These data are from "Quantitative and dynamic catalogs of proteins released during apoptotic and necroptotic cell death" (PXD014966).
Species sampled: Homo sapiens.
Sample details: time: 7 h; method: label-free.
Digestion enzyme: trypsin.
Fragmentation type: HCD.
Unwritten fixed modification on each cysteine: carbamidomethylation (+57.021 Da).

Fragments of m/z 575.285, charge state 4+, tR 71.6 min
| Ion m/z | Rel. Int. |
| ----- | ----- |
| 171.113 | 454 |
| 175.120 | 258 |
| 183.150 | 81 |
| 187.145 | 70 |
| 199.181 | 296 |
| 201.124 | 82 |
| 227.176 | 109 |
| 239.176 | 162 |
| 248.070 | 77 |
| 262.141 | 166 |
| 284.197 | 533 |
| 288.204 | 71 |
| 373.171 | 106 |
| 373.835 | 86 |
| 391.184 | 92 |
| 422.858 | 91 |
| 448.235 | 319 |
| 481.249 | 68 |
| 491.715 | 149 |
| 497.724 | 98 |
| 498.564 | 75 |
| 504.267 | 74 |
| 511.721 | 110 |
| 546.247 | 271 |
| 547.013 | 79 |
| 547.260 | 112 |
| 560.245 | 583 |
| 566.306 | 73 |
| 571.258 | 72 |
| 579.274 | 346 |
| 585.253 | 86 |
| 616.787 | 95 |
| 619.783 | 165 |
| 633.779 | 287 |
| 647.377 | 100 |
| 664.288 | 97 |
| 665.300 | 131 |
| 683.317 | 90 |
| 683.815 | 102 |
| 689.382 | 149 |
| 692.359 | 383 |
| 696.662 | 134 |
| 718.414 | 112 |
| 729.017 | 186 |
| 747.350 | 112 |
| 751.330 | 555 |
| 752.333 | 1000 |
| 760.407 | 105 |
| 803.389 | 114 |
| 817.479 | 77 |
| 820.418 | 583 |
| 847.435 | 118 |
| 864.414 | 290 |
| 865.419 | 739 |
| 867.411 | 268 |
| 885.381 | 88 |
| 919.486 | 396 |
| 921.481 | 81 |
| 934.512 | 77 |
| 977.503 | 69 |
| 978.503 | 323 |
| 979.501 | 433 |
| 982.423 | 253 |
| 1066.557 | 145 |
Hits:
#1 LPGQERPSDDHFVQIMCIR - 99%
Mods: only the fixed ones; Molecular formula: C98H156N30O30S2; Theoretical neutral mass: 2297.1045 Da; Protein: Protein PAT1 homolog 1 (PATL1, Q86TB9); Observed mass: 2297.111 Da; Order not shown by the fragments: G3-H11
Peaks accounted for: y1 = 175.120, a2 = 183.150, y2 = 288.204, y3 = 448.235, y18++++ = 547.013, y18++++ 13C = 547.260, y4 = 579.274, b11++ = 616.787, y5 = 692.359, y17+++ = 696.662, y18+++ = 729.017, b7-H2O = 760.407, y6-NH3 = 803.389, y6 = 820.418, y7 = 919.486, y8 = 1066.557
Likely co-fragmented peptide: GLLLSCIEDK (2+), giving b2 = 171.113, y2 = 262.141, b3 = 284.197, y3 = 391.184, y4 = 504.267, y6 = 751.330, y7 = 864.414, y8 = 977.503